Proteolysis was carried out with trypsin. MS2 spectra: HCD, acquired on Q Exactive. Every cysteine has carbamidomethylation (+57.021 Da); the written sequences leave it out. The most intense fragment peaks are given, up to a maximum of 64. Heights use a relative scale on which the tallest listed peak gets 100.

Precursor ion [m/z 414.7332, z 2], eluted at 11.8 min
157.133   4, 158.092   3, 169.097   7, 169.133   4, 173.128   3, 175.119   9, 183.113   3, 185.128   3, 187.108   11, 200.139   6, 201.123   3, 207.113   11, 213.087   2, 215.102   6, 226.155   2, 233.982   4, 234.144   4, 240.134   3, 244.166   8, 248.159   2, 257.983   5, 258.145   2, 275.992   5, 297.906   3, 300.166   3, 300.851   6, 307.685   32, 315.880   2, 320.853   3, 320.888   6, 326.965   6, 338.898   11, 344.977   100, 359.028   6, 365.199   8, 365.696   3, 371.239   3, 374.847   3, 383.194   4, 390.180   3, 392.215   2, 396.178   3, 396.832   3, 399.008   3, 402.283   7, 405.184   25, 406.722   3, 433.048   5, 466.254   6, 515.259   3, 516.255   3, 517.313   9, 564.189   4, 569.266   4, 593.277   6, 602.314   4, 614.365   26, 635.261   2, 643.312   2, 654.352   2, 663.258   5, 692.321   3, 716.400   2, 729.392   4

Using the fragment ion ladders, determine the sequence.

Precursor neutral mass is 827.452 Da (m/z 414.7332, charge state 2+).

y series | from C-terminus | start H2O + H+ (19.018):
y1 175.119: +156.101 = R
y3 402.283: +227.164 = tentatively K + V, order unknown
y4 517.313: +115.030 = D
y5 614.365: +97.052 = P
y6 729.392: +115.027 = D
The last y ion falls 99.07 short of MH+, which corresponds to V

Starting from a proton (1.007), the b series reads from the N-terminus:
b2 215.102: +214.095 = tentatively D + V, order unknown
b? 654.352: +439.250 = residues not identified by this step
Last b ion to MH+ minus water: 156.10 = R

The steps fix VDPD[227.164 Da]R, where a mass stands for residues that they leave open.

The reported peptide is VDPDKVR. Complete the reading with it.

227.164 Da is KV, whose residues add up to 227.163.
Its calculated mass is 827.450 Da, and the precursor gives 827.452.

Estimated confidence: 0.98
Assigned peaks: 307.69 [y5^2+]; 614.37 [y5]; 187.11 [a2]; 175.12 [y1]; 517.31 [y4]; 365.20 [y6^2+]; 402.28 [y3]; 215.10 [b2]; 729.39 [y6]; 158.09 [y1-17]; 654.35 [b6]